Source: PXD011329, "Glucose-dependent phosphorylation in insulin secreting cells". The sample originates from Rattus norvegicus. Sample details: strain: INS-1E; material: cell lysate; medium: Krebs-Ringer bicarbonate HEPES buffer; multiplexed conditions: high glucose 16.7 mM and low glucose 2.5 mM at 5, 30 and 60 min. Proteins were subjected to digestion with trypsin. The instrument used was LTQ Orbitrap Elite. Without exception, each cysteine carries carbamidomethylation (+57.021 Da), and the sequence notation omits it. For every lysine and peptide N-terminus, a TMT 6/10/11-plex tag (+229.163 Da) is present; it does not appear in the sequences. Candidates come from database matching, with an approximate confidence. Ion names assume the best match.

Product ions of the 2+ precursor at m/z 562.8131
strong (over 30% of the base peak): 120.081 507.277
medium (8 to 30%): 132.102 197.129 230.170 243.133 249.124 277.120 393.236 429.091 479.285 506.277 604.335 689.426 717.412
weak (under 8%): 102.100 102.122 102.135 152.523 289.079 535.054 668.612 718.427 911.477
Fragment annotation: y1 +L 132.102 | b1 +Y 393.236 | b2 +N 507.277 | b3 +P 604.335 | b4 +L 717.412 | y2-18 243.133 | a2 479.285 | internal FE-28 249.124 | internal FE 277.120 | F immonium 120.081 | intact tag 230.170
Sequence: YNPLFEL
Certainty: 99%
Modifications: only the fixed ones
Chemical formula: C52[13C]4H82N9[15N]O14
Theoretical neutral mass: 1123.6117 Da
Mass error: -0.0 ppm
Matched intensity: 72%
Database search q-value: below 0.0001
Species: Rattus norvegicus
Neutral mass: 1123.612 Da
Order taken from the database: F5-E6